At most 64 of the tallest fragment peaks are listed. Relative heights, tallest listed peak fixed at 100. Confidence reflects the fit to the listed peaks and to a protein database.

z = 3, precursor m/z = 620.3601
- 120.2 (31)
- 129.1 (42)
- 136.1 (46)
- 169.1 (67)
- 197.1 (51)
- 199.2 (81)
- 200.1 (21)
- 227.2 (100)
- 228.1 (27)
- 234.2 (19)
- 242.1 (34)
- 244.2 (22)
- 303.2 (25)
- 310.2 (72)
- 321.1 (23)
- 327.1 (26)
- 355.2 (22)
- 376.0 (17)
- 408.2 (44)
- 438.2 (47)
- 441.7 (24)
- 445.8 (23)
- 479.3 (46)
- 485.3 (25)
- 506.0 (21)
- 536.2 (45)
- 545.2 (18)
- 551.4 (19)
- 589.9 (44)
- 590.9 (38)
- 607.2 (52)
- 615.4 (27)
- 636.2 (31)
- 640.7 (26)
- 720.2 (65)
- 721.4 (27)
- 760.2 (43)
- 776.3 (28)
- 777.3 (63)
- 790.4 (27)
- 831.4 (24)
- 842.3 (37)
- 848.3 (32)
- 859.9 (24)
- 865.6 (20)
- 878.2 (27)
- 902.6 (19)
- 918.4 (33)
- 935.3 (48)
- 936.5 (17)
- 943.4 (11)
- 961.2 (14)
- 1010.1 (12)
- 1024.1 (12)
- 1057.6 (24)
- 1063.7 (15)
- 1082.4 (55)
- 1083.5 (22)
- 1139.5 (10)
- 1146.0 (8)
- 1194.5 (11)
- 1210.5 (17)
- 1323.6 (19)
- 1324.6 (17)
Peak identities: 120.2 -> immonium F, 129.1 -> y1-H2O, 199.2 -> a2, 227.2 -> b2, 234.2 -> y2, 321.1 -> y3, 408.2 -> y4, 479.3 -> y5, 506.0 -> b9²⁺, 536.2 -> b5, 607.2 -> y6, 720.2 -> y7, 760.2 -> y14²⁺, 777.3 -> b7, 848.3 -> y8, 935.3 -> y9, 936.5 -> y9 M+1, 1082.4 -> y10, 1083.5 -> y10 M+1, 1139.5 -> b10, 1210.5 -> y11, 1323.6 -> y12, 1324.6 -> y12 M+1
Assignment: LLLPVLQFSQIQASSSK, probability 99%
Chemical formula: C85H143N21O25 | Calculated monoisotopic mass: 1858.0564 Da | Share of listed intensity explained: 45% | Protein: protein NOXP20 isoform X1 (fam114a1.L, A0A1L8HTP8) | Residues: 507-523 | Stretches of unproven order: P4-V5, S16-K17

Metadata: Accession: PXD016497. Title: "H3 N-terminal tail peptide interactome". The sample was obtained from Xenopus laevis. The sample: material: egg extract; extract: biotinylated H3.3 N-terminal tail peptide pull-down, streptavidin beads. The enzyme used for digestion was trypsin. Instrument used: Orbitrap Fusion. Fragmentation used: HCD. Low-resolution MS/MS; allow 0.5 m/z on fragment masses.